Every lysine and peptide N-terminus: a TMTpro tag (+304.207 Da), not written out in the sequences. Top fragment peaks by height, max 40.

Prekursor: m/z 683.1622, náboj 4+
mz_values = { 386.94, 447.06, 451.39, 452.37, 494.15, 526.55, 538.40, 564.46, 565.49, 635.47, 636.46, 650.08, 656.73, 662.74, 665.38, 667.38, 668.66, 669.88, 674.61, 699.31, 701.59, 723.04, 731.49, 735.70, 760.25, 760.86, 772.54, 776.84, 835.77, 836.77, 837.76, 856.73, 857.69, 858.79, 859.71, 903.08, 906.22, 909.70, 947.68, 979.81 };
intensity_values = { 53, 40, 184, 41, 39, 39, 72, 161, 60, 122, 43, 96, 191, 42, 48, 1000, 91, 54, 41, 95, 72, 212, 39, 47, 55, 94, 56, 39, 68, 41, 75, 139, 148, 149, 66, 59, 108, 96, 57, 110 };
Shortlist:
  M(ox)LIVEKMLEVFHAIK (prob. 80%)
  MLIVEKM(ox)LEVFHAIK (prob. 15%)
Source protein: Coatomer subunit beta (COPB1, P53618) | Taxon: Homo sapiens
Assignments for the first candidate: 386.94 y4^2; 451.39 y1; 564.46 y2; 635.47 y3; 636.46 y3 isotope; 699.31 b12^3; 735.70 b7^2; 772.54 y4; 856.73 b9^2; 906.22 b10^2; 979.81 b11^2

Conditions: The sample was prepared from Homo sapiens. Recorded for this sample: strain: HEK293T; material: cultured cells; extract: AHA-labelled newly synthesized proteins, streptavidin enrichment. The peptides come from proteins digested with trypsin. MS/MS on Orbitrap Fusion Lumos, fragmentation by CID. Fragment tolerance: 0.5 m/z.